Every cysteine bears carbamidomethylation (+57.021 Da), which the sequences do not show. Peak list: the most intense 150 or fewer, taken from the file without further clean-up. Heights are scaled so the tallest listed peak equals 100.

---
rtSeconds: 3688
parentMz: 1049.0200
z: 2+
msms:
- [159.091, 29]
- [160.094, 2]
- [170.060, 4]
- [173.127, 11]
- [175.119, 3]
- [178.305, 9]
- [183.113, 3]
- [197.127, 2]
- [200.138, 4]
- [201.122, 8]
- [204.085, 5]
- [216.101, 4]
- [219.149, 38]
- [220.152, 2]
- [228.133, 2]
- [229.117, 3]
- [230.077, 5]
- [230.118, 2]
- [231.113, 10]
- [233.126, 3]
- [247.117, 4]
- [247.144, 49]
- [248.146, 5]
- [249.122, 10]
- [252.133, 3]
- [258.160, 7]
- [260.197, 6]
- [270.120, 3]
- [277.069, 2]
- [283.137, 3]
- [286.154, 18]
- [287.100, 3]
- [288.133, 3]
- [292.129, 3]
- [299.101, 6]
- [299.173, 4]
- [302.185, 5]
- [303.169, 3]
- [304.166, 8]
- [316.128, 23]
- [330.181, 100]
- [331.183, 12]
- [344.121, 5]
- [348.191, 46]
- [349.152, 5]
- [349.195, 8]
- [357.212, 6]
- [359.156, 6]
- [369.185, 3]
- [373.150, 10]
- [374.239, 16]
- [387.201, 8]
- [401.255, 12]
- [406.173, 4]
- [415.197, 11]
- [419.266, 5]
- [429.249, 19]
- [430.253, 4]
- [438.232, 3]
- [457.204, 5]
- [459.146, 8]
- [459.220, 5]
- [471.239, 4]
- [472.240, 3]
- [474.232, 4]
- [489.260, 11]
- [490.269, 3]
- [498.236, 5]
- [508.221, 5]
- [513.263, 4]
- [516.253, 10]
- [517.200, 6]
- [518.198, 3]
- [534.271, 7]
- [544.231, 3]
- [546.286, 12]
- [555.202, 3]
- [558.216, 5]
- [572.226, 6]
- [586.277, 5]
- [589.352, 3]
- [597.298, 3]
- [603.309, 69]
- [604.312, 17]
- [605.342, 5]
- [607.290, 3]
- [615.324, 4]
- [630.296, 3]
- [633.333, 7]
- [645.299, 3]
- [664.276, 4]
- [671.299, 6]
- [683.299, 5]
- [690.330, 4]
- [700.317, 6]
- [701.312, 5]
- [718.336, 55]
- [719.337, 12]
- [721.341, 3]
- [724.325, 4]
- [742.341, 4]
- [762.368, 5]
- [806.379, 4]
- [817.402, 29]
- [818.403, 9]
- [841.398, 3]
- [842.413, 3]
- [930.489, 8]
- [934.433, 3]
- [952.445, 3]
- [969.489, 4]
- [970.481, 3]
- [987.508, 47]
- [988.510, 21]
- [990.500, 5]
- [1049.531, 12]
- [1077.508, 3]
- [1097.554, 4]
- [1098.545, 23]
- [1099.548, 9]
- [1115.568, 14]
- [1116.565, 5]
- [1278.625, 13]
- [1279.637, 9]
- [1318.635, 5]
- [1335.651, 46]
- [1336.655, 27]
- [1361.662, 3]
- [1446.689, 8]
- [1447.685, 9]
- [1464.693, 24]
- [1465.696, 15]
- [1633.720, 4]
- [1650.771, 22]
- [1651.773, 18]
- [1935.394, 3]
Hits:
  VFTVWEGYQGLVDGGDNIK (99%)
Molecular formula: C96H141N23O30 | Error: +1.9 ppm | Intensity explained: 79% | Bond coverage: 16 of 18 | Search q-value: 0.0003 | Observed mass: 2096.025 Da | Residues whose order the peaks leave open: V1-F2, I18-K19
Peak assignments:
159.091	W immonium
160.094	W immonium M+1
173.127	int. TV-CO
183.113	int. TV-H2O
200.138	int. NI-CO
201.122	int. TV
219.149	a2
220.152	a2 M+1
228.133	int. NI
230.077	int. DN
231.113	int. FT-H2O
247.144	b2
248.146	b2 M+1
249.122	int. FT
258.160	int. VW-CO
260.197	y2
286.154	int. VW
287.100	int. GDN
288.133	int. WE-CO
292.129	int. YQ
299.173	int. QGL
316.128	int. WE
330.181	b3-H2O
331.183	b3-H2O M+1
344.121	int. GGDN
348.191	b3
349.152	int. GYQ
349.195	b3 M+1
357.212	y3-NH3
373.150	int. WEG
374.239	y3
387.201	int. TVW
406.173	int. GYQG
415.197	int. VWE
429.249	b4-H2O
430.253	b4-H2O M+1
489.260	y4
490.269	y4 M+1
534.271	int. FTVW
546.286	y5
586.277	y6-NH3
603.309	y6
604.312	y6 M+1
605.342	a5
615.324	b5-H2O
633.333	b5
718.336	y7
719.337	y7 M+1
817.402	y8
818.403	y8 M+1
930.489	y9
969.489	y10-H2O
987.508	y10
988.510	y10 M+1
1097.554	y11-H2O
1098.545	y11-NH3
1099.548	y11-NH3 M+1
1115.568	y11
1116.565	y11 M+1
1278.625	y12
1279.637	y12 M+1
1318.635	y13-NH3
1335.651	y13
1336.655	y13 M+1
1446.689	y14-H2O
1447.685	y14-H2O M+1
1464.693	y14
1465.696	y14 M+1
1650.771	y15
1651.773	y15 M+1

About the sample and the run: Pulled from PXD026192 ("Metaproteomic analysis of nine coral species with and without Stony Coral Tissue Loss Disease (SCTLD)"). Sample details: organism: Dichocoenia stokesii; material: coral nubbin (tissue with skeleton). Enzyme used for proteolysis: trypsin. Which instrument? Orbitrap Fusion Lumos.